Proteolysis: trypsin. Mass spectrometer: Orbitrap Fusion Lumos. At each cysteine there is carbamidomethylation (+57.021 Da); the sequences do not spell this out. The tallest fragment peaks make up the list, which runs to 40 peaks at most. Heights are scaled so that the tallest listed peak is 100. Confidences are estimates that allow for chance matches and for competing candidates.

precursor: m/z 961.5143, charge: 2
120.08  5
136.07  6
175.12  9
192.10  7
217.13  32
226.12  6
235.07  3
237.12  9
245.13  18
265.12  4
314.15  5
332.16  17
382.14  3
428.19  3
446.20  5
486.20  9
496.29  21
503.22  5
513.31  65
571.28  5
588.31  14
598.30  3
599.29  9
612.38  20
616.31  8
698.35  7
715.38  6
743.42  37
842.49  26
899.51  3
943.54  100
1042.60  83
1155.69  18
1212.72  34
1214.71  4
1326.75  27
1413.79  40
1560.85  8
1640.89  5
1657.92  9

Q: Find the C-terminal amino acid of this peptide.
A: The residue is arginine (R).

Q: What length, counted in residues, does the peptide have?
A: 17 residues in total.

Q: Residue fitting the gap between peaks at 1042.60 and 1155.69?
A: Measured gap 113.09 versus residue mass 113.08: a match to leucine or isoleucine (L/I).

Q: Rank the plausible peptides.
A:
1. YTPFSNGLVTVMVPQLR: very strong, 99%

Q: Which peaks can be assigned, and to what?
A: 120.08 [F immonium], 136.07 [Y immonium], 175.12 [y1], 217.13 [internal PF-CO], 226.12 [internal PQ], 237.12 [a2], 245.13 [internal PF], 265.12 [b2], 314.15 [internal PFS-H2O], 332.16 [internal PFS], 446.20 [internal PFSN], 496.29 [y4-NH3], 503.22 [internal PFSNG], 513.31 [y4], 612.38 [y5], 616.31 [internal PFSNGL], 743.42 [y6], 842.49 [y7], 943.54 [y8], 1042.60 [y9], 1155.69 [y10], 1212.72 [y11], 1326.75 [y12], 1413.79 [y13], 1560.85 [y14], 1640.89 [y15-NH3], 1657.92 [y15]

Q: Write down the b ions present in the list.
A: b2.